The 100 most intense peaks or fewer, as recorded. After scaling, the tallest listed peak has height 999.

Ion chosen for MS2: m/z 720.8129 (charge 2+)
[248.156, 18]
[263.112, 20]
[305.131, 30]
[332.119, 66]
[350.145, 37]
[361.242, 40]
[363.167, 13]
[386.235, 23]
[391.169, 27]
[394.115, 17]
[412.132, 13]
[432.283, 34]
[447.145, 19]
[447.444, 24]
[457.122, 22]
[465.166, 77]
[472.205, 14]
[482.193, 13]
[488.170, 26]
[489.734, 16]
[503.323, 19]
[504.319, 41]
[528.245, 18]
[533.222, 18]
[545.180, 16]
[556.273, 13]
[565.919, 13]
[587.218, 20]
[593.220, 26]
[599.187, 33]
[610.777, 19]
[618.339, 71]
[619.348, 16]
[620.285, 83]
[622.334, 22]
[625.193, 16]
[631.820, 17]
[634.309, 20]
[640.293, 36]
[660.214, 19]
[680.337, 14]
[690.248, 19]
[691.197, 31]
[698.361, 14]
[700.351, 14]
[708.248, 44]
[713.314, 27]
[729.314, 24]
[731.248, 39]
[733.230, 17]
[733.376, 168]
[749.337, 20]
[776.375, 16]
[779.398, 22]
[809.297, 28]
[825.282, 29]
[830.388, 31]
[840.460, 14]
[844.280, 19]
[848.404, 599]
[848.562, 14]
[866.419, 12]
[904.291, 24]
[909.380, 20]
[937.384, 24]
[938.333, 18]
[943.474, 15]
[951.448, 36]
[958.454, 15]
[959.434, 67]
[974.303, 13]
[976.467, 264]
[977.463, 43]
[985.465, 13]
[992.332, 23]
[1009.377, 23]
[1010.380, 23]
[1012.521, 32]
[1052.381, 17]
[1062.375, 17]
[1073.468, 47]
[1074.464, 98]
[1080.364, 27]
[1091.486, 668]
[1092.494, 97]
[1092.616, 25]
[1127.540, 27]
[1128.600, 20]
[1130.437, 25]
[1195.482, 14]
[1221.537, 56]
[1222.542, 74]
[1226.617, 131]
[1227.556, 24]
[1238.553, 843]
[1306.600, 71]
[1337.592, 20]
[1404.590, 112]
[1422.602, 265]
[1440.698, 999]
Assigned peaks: 248.156 [y2 +TK] | 361.242 [y3 +L] | 432.283 [y4 +A] | 503.323 [y5 +A] | 618.339 [y6 +D] | 733.376 [y7 +D] | 848.404 [y8 +D] | 976.467 [y9 +Q] | 1091.486 [y10 +N[+0.9840]] | 1238.553 [y11 +F] | 465.166 [b4] | 593.220 [b5 +Q] | 708.248 [b6 +D] | 1080.364 [b10] | 830.388 [y8-H2O] | 958.454 [y9-H2O] | 959.434 [y9-NH3] | 1073.468 [y10-H2O] | 1074.464 [y10-NH3] | 1221.537 [y11-NH3] | 610.777 [y11-H2O²⁺] | 332.119 [b3-H2O] | 447.145 [b4-H2O] | 690.248 [b6-H2O] | 992.332 [b9-NH3] | 1062.375 [b10-H2O] | 1052.381 [a10] | 619.348 [y6 iso1] | 977.463 [y9 iso1] | 1092.494 [y10 iso1] | 1222.542 [y11-NH3 iso1]
Peptide: DSFN[+0.9840]QDDDAALTK
Confidence in the match: confident, 99%
Molecular formula: C59H89N15O27 | Calculated mass: 1439.6052 Da | Matched intensity: 55% | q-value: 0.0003 | Order taken from the database: D1-S2, T12-K13

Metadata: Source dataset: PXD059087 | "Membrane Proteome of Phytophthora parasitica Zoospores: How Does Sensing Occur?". Sample organism: Phytophthora nicotianae. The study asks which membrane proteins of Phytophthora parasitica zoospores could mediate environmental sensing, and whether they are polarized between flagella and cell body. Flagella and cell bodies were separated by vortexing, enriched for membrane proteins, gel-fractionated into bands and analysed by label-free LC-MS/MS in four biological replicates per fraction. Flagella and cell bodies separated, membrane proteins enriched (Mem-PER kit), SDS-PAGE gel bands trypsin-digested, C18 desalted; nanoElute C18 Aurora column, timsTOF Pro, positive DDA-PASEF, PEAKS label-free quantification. Recorded for this sample: material: zoospore flagella membrane fraction; time: zoospore stage; medium: V8 liquid medium, then 2% water agar for 7 days, zoospores released in water; extract: membrane-enriched (Mem-PER), SDS-PAGE gel band in-gel tryptic digest. Digest: trypsin. Measurements were performed with timsTOF Pro as the instrument.